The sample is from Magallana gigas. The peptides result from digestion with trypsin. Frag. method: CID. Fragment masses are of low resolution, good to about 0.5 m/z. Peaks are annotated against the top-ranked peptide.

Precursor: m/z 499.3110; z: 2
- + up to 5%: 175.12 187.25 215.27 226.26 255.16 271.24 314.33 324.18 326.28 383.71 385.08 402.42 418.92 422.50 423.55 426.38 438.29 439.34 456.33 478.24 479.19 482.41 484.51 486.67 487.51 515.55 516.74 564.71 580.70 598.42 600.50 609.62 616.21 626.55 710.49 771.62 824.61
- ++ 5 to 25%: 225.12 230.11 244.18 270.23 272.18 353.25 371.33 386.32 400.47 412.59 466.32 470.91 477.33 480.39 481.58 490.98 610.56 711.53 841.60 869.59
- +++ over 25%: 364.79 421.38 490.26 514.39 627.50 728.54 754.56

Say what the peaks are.
244.18	y2
400.47	y3
514.39	y4
627.50	y5
314.33	y5^2
728.54	y6
364.79	y6^2
841.60	y7
421.38	y7^2
470.91	y8^2
270.23	b3
371.33	b4
484.51	b5
598.42	b6
754.56	b7
710.49	y6-H2O
711.53	y6-NH3
824.61	y7-NH3
412.59	y7-H2O^2
353.25	b4-H2O
466.32	b5-H2O
490.26	prec-H2O^2
515.55	y4 13C

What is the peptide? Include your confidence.
GVITLNRPK [99%]

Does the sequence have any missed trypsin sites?
No, none.

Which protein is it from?
3-hydroxyisobutyryl-CoA hydrolase, mitochondrial (CGI_10005358, K1Q5T4), residues 79 to 87; number of other genes with the same peptide: 5.

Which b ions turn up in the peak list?
b3, b4, b5, b6 and b7.